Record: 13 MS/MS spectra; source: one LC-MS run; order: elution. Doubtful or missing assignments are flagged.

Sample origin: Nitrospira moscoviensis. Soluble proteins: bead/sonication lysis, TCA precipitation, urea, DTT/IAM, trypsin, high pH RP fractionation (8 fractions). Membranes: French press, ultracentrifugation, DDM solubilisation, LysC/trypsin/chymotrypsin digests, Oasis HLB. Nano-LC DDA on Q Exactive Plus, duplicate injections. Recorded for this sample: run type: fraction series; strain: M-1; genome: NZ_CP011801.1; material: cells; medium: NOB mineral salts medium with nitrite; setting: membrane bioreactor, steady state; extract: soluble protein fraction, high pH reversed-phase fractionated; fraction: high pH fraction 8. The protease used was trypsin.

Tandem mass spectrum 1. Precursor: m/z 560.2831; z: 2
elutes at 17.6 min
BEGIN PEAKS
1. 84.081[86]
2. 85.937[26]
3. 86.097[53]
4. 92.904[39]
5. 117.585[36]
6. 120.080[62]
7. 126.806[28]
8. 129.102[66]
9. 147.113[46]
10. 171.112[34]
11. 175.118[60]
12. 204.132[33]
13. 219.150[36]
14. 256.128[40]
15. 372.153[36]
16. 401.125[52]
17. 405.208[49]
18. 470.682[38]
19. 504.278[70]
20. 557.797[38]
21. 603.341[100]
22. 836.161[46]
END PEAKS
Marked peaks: 175.118 (y1 +R), 405.208 (y3 +TE), 504.278 (y4 +V), 603.341 (y5 +V), 401.125 (b4-NH3)
Candidates:
* ESSNVVVTER (confidence 85%)

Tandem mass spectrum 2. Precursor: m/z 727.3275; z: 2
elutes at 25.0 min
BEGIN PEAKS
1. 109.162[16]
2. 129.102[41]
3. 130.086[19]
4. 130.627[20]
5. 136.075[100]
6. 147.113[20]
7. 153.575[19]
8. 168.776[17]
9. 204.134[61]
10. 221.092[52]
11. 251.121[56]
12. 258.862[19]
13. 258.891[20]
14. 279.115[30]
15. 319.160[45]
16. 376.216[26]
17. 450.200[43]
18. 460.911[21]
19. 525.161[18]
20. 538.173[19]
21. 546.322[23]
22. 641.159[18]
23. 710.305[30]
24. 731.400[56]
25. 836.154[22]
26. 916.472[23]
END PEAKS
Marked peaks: -
Candidates: unknown

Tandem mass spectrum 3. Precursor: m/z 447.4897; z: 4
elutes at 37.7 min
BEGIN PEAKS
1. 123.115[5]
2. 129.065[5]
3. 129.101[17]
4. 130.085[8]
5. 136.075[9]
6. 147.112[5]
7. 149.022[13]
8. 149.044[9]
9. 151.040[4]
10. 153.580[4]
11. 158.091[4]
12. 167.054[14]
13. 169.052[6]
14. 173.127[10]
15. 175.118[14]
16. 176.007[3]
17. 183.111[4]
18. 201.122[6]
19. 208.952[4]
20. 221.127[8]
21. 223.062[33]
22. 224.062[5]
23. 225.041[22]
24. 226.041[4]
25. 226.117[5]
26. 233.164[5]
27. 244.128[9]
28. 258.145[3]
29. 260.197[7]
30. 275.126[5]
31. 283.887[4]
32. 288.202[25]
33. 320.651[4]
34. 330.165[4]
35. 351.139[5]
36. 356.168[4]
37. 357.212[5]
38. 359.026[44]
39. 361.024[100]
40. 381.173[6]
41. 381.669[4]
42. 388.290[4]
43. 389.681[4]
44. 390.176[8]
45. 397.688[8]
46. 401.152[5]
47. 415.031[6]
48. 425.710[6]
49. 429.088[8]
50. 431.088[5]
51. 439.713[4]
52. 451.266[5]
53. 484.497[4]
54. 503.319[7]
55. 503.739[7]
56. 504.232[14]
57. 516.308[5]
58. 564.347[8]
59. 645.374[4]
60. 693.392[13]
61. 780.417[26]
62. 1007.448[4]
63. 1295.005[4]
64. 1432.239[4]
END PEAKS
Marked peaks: 147.112 (y1 +K), 260.197 (y2 +I), 388.290 (y3 +K), 503.319 (y4 +D), 129.101 (y1-H2O), 130.085 (y1-NH3), 389.681 (b7-H2O²⁺), 390.176 (b7-NH3²⁺), 439.713 (b8-NH3²⁺), 1007.448 (b9-NH3), 503.739 (b9-H2O²⁺), 504.232 (b9-NH3²⁺)
Candidates:
* QTGHRDTVEFLDKIK (confidence 85%)
Another precursor seems to contribute: ISEILYR (2+, m/z 447.26): 175.118 (y1), 201.122 (b2), 330.165 (b3), 451.266 (y3), 564.347 (y4), 693.392 (y5)

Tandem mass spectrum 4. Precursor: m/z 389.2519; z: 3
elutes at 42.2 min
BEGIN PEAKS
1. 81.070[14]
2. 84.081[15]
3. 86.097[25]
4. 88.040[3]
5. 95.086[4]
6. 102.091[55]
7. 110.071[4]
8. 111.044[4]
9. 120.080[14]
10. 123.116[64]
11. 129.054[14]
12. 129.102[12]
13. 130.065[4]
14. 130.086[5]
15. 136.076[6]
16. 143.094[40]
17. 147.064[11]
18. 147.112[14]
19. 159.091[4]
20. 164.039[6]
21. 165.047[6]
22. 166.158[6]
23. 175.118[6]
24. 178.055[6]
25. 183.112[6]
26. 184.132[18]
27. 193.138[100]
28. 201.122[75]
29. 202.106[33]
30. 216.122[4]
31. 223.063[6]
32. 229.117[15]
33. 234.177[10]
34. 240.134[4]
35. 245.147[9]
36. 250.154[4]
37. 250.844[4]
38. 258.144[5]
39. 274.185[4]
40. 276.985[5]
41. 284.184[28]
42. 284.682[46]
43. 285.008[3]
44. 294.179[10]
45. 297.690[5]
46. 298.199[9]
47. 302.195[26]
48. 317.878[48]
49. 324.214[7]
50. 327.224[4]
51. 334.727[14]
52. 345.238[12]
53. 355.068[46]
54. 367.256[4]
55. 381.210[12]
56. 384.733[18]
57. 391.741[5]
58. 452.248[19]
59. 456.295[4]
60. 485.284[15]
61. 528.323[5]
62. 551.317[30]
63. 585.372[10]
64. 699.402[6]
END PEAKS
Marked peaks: -
Candidates: no confident match

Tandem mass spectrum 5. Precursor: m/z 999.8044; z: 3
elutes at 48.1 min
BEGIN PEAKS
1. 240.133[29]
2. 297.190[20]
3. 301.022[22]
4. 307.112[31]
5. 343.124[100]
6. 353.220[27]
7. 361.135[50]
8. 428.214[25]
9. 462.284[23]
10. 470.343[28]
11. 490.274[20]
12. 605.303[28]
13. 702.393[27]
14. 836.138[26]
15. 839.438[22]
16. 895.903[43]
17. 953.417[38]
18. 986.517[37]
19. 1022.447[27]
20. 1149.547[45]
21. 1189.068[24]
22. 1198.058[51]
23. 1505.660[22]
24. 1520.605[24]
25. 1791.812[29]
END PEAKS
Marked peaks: -
Candidates: unidentified

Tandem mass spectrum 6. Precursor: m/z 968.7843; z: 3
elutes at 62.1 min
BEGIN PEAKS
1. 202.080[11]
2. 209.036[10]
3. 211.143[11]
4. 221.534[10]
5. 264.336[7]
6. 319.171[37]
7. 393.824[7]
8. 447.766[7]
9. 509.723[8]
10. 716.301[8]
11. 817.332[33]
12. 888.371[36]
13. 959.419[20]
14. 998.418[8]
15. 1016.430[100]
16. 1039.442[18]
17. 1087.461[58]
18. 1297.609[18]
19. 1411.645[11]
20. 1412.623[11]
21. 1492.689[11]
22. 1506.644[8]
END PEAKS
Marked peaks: -
Candidates: unknown

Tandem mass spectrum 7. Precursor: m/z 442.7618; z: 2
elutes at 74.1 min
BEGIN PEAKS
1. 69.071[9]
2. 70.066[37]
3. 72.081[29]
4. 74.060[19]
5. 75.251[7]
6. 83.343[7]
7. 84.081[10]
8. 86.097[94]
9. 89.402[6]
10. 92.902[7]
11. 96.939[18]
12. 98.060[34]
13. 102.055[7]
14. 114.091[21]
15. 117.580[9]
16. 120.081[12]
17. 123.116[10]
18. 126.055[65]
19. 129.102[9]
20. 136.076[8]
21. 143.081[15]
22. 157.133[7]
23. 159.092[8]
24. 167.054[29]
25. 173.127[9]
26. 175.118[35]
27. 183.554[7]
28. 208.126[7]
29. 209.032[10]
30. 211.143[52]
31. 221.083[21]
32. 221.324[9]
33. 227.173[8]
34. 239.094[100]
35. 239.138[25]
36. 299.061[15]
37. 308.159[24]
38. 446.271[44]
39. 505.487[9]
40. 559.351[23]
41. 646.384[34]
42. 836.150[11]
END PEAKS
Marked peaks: -
Candidates: unidentified

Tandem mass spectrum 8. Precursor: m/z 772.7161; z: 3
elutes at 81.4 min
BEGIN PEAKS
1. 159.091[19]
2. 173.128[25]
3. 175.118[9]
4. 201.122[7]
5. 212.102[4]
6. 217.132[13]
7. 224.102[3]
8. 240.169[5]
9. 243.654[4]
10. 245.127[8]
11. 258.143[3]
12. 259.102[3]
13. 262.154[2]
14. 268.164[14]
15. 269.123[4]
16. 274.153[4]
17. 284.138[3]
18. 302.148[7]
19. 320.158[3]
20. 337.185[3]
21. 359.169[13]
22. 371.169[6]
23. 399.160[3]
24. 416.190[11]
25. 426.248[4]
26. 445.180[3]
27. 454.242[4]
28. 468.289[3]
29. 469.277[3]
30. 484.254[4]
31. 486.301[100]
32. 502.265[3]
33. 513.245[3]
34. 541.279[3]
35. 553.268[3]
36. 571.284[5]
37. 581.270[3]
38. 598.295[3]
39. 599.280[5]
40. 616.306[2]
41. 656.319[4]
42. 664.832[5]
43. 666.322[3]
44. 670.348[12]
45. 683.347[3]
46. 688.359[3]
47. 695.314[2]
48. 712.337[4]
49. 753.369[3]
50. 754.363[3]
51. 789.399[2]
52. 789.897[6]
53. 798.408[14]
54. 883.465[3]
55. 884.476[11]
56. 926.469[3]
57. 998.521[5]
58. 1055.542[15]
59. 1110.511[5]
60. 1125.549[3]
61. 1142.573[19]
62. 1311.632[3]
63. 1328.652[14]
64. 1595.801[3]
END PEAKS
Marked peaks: -
Candidates: unknown

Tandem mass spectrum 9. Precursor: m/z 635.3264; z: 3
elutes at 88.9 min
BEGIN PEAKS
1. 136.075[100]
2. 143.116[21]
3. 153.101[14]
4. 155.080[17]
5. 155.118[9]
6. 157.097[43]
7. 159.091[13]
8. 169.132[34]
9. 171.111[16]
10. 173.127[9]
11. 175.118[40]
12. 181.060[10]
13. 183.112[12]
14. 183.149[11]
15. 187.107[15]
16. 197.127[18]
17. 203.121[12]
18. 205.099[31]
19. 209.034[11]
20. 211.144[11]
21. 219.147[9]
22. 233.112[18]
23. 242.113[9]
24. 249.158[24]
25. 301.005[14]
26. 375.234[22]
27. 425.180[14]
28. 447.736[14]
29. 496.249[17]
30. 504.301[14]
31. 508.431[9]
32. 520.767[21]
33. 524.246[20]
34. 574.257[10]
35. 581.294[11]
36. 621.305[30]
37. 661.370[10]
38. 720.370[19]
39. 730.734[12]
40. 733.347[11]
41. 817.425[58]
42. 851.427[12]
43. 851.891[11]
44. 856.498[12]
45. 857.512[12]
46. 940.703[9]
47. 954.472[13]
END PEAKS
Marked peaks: -
Candidates: none found

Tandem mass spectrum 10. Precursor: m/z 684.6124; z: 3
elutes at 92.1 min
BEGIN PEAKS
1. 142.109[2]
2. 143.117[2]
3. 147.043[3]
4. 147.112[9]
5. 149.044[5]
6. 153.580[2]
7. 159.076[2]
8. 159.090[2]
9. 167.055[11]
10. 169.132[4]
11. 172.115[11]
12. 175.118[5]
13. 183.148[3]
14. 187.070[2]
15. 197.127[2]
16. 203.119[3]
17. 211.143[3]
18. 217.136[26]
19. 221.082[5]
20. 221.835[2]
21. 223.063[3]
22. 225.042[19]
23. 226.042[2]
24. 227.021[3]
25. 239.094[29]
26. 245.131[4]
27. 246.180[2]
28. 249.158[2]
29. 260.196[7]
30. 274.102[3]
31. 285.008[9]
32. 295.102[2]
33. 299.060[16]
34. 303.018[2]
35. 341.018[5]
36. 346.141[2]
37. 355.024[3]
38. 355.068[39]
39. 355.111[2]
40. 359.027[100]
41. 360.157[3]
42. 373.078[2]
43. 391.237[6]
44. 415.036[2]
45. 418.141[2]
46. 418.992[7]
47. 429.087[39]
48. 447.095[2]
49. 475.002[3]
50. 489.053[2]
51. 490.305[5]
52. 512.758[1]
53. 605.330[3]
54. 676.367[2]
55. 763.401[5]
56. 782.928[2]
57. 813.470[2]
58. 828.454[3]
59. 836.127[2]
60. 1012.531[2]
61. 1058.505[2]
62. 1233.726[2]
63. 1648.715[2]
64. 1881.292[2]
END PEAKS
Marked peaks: -
Candidates: unassigned

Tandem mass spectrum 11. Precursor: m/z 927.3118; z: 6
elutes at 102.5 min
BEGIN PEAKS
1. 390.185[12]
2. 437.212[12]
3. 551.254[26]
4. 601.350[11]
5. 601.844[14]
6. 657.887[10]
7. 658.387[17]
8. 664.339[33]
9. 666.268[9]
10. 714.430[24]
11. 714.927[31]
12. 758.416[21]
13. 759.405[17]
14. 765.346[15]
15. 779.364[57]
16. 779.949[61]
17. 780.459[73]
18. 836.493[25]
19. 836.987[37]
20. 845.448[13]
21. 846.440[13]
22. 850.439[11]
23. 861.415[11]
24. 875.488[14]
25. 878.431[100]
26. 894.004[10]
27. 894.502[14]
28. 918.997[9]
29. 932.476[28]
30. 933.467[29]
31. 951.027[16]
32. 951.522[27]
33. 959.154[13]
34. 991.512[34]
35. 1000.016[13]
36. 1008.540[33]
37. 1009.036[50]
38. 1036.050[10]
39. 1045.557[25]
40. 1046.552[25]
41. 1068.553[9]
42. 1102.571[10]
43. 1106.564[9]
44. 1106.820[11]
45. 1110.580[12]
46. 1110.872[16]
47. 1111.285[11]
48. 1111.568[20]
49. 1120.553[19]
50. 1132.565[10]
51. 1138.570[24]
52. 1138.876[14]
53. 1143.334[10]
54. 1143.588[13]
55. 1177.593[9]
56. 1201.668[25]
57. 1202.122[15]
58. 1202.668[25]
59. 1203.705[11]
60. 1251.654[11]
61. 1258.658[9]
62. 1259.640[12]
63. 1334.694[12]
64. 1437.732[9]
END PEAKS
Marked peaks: -
Candidates: unassigned

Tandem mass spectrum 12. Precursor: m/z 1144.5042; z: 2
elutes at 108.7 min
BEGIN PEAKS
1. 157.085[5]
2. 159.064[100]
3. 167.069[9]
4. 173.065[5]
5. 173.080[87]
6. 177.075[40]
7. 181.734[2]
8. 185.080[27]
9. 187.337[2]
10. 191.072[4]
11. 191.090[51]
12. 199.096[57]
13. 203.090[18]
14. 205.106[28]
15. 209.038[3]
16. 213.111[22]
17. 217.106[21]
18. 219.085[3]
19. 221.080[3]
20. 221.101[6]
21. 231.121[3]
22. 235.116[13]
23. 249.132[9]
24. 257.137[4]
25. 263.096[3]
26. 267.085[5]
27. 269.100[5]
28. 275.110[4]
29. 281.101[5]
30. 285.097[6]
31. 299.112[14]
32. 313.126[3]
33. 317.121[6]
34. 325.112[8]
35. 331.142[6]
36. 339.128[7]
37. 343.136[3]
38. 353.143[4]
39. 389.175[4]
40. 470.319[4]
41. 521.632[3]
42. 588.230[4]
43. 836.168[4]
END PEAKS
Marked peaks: -
Candidates: no reliable match

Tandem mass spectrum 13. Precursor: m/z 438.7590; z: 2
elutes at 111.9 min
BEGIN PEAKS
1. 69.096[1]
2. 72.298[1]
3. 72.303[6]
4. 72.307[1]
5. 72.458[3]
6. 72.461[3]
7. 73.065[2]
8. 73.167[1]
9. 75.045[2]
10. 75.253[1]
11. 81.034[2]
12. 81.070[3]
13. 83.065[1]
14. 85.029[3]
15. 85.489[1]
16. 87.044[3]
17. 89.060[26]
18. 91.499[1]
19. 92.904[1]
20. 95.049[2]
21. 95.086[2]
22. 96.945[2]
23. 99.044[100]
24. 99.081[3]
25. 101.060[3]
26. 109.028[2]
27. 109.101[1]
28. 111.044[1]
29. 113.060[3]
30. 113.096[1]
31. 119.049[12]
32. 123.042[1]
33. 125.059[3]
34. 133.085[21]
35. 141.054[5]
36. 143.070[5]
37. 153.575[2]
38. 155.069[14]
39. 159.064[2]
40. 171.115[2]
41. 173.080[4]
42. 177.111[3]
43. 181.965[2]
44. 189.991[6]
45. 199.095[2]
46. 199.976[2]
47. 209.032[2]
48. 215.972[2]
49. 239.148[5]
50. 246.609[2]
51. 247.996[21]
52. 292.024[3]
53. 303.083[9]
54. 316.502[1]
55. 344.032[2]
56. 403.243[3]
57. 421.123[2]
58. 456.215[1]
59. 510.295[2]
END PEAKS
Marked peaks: -
Candidates: unknown